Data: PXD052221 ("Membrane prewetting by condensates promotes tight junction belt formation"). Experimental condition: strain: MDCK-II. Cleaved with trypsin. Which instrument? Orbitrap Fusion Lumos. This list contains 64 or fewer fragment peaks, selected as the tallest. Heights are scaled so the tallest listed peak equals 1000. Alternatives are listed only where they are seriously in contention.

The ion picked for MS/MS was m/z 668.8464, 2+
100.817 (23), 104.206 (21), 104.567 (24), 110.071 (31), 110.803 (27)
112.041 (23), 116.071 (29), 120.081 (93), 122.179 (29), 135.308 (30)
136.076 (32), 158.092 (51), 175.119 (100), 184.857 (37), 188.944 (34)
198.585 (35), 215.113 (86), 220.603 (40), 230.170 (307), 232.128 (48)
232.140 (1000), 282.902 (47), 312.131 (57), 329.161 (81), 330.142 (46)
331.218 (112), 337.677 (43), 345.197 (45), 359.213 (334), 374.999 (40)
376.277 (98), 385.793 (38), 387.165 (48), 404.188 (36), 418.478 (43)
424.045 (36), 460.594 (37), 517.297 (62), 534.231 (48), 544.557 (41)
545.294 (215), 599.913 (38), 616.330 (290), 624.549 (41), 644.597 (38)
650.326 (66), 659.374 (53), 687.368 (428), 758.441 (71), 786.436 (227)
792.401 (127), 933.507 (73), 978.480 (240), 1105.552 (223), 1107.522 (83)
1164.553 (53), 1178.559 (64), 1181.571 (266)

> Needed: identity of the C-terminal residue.
R = arginine.

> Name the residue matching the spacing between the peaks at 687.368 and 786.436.
The step is 99.068; valine (V) has residue mass 99.068 and matches it.

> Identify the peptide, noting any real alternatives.
1. [TMT6plex]-EWAAVFGDGR (confidence 99%)

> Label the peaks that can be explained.
120.081 immonium F; 158.092 y1-NH3; 175.119 y1; 215.113 y2-NH3; 230.170 intact tag; 232.140 y2; 329.161 y3-H2O; 330.142 y3-NH3; 331.218 a1; 359.213 b1; 387.165 y4-NH3; 404.188 y4; 517.297 a2; 534.231 y5-NH3; 545.294 b2; 616.330 b3; 650.326 y6; 659.374 a4; 687.368 b4; 758.441 a5; 786.436 b5; 792.401 y8; 933.507 b6; 978.480 y9; 1105.552 b8

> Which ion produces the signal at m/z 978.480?
The ion y9 gives the peak at m/z 978.480; it corresponds to the last 9 residues (WAAVFGDGR), charge 1+.

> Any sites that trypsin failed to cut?
No, none.